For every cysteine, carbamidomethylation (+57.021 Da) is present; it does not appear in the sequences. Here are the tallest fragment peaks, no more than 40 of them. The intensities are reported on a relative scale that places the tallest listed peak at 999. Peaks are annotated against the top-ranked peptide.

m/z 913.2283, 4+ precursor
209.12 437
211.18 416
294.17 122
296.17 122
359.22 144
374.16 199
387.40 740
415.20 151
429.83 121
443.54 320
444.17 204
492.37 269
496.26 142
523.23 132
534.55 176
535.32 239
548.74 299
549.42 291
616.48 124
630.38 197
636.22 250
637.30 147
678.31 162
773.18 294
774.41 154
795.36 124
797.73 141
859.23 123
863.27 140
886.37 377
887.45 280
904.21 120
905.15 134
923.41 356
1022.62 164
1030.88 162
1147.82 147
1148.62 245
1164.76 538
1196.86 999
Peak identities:
387.40  b7^2
209.12  b2
886.37  b8
923.41  y15^2
443.54  b8^2
548.74  b10^2
773.18  b7
492.37  b9^2
636.22  b6
630.38  b11^2
1030.88  y17^2
1147.82  y19^2 or y29^3
359.22  y3
496.26  y4
797.73  y20^3
523.23  b5
795.36  y7-H2O
296.17  b3
Best candidate: AHSQVLHLPLYPSFTLEEQDRVM[Oxidation]EGLFHVIK
Reliability: 99%
Molecular formula: C167H257N43O47S; Precursor mass error: +2.1 ppm; Matched intensity: 47%; From protein: 3-oxo-glucose-6-phosphate:glutamate aminotransferase (ntdA, O07566); Residues: 406-436; Taxon: Bacillus subtilis; Observed mass: 3648.884 Da

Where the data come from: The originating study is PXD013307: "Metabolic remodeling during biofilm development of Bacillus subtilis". Biological source: Bacillus subtilis subsp. subtilis NCIB 3610 = ATCC 6051 = DSM 10. Conditions of this sample: strain: NCIB 3610; material: pellicle biofilm cells; time: 28 h. Cleaved with trypsin. Fragmented by HCD. Fragments were measured at unit resolution, so match them within 0.5 m/z.